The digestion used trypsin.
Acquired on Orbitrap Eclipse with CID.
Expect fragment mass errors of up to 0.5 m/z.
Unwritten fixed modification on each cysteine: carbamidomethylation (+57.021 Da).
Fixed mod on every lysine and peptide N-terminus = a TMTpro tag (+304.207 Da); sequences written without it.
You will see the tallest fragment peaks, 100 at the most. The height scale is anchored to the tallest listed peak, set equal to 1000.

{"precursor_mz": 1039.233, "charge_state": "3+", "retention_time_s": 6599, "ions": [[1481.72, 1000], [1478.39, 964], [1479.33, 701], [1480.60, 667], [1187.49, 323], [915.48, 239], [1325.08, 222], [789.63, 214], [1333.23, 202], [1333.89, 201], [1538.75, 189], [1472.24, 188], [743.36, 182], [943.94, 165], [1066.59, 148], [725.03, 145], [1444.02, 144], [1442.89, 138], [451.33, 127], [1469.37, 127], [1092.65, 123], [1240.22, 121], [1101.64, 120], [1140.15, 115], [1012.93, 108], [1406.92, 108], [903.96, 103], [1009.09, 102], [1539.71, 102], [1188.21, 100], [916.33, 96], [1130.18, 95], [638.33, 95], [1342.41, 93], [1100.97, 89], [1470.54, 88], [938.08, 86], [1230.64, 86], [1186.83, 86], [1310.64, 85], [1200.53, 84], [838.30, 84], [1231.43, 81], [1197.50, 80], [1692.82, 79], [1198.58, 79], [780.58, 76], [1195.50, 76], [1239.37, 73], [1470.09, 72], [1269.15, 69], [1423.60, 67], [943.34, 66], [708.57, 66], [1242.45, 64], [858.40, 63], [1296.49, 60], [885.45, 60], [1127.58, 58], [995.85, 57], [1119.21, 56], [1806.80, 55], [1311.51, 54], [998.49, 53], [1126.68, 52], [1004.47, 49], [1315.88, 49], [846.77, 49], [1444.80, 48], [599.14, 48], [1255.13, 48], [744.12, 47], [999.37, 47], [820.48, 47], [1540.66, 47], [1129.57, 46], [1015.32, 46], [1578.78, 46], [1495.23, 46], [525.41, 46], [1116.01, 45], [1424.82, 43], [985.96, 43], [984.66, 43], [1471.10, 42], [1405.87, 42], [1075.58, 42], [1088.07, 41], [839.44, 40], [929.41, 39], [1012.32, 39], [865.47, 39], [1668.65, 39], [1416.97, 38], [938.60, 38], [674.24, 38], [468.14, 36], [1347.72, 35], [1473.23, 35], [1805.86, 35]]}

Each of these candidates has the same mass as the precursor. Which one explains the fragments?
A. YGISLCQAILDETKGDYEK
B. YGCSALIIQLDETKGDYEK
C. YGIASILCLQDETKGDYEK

A - YGISLCQAILDETKGDYEK. b and y ions that find a matching peak: 31 for A, 24 for B and 23 for C.

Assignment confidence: confident
Peak labels: y1 451.33, y3 743.36, y4 858.40, y5 915.48, y6 1347.72, y7 2+ 725.03, y8 2+ 789.63, y9 1692.82, y10 1805.86, y10 2+ 903.96, b1 468.14, b2 525.41, b3 638.33, b5 838.30, b6 998.49, b7 1126.68, b8 1197.50, b9 1310.64, b10 1423.60, b11 1538.75, b14 2+ 1100.97, b15 2+ 1129.57, b16 2+ 1187.49, b18 2+ 1333.23, y16-H2O 2+ 1230.64, b5-H2O 820.48, b5 isotope 839.44, y5 isotope 916.33, b9 isotope 1311.51, b11 isotope 1539.71